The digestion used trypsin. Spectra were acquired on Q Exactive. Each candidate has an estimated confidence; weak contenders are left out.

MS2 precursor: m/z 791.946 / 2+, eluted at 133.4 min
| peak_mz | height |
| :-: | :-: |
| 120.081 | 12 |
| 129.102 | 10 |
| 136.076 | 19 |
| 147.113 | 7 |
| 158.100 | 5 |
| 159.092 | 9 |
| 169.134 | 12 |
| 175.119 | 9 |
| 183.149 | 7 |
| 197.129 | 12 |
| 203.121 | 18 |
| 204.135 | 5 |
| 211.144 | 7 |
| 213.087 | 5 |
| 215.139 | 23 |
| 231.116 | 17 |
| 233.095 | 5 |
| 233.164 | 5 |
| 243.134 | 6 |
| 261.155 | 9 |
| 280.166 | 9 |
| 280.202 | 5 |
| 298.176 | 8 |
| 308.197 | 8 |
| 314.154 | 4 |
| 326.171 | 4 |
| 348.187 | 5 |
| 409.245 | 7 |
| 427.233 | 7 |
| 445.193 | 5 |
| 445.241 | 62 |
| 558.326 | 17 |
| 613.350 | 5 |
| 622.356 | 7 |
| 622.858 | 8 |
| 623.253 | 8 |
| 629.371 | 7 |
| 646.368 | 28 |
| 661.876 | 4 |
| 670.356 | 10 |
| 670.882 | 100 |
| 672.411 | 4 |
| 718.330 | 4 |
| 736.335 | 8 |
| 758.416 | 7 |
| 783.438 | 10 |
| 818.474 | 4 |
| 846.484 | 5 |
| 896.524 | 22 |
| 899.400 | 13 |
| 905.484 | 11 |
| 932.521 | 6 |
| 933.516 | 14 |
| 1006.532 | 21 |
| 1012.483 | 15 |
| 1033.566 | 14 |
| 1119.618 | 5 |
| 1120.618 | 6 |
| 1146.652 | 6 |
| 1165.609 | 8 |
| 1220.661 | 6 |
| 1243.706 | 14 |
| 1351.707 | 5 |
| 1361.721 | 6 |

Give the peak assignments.
120.081 (imm F), 129.102 (y1-H2O), 147.113 (y1), 183.149 (int LP-CO), 204.135 (y2), 211.144 (int LP), 215.139 (a2), 243.134 (b2), 261.155 (y3), 280.166 (int LPS-H2O), 298.176 (int LPS), 308.197 (int LPP), 348.187 (y4), 409.245 (int PPLT), 427.233 (y5-H2O), 445.241 (y5), 558.326 (y6), 613.350 (y12-H2O++), 622.356 (y12++), 622.858 (y12++ isotope), 661.876 (y13-H2O++), 670.356 (int PPLTNF), 670.882 (y13++), 783.438 (p-NH3++), 818.474 (y8), 932.521 (y9), 1033.566 (y10), 1146.652 (y11), 1243.706 (y12)

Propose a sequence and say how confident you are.
ELPPLTNFILPSGGK
Confidence: secure, 99%

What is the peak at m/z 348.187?
m/z: 348.187 | Ion: y4 | Description: the last 4 residues (SGGK), charge 1+